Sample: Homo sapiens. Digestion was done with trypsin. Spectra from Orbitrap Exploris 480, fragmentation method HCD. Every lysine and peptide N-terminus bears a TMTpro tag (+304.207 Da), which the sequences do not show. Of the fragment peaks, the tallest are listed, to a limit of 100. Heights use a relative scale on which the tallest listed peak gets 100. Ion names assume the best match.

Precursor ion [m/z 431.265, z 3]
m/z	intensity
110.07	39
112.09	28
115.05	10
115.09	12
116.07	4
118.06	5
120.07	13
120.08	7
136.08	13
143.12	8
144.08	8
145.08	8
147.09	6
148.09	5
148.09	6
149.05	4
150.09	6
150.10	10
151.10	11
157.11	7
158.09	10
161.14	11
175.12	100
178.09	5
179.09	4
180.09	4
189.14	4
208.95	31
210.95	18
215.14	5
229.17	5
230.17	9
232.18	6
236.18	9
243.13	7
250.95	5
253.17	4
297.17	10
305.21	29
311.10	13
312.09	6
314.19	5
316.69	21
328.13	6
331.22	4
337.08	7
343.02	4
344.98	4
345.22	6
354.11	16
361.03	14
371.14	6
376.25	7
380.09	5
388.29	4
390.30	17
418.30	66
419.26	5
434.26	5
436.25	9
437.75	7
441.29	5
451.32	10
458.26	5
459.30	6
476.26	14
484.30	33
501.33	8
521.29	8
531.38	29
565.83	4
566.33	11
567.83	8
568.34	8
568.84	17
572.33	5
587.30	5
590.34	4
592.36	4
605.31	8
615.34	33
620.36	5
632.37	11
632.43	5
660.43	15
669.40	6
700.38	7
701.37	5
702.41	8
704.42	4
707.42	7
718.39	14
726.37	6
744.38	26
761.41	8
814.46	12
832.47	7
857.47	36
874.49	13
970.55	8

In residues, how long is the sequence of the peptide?
Residues: 8.

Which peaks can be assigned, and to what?
112.09: immonium R-17
157.11: y1-18
158.09: y1-17
175.12: y1
305.21: cleaved tag
314.19: y2-17
316.69: y5(2+)
331.22: y2
390.30: a1
418.30: b1
437.75: y7(2+)
458.26: internal-MGLR
484.30: y4-17
501.33: y4
531.38: b2
615.34: y5-17
632.37: y5
632.43: a3
660.43: b3
744.38: y6-17
761.41: y6
857.47: y7-17
874.49: y7

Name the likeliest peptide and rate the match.
  LLEMGLRR (near certain, 99%)

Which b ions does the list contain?
b1, b2 and b3.

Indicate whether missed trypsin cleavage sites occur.
Number missed: 1, directly after R7.

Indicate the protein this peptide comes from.
Nicotinate phosphoribosyltransferase (NAPRT, Q6XQN6), residues 165 to 172.

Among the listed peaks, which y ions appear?
y1, y2, y4, y5, y6 and y7.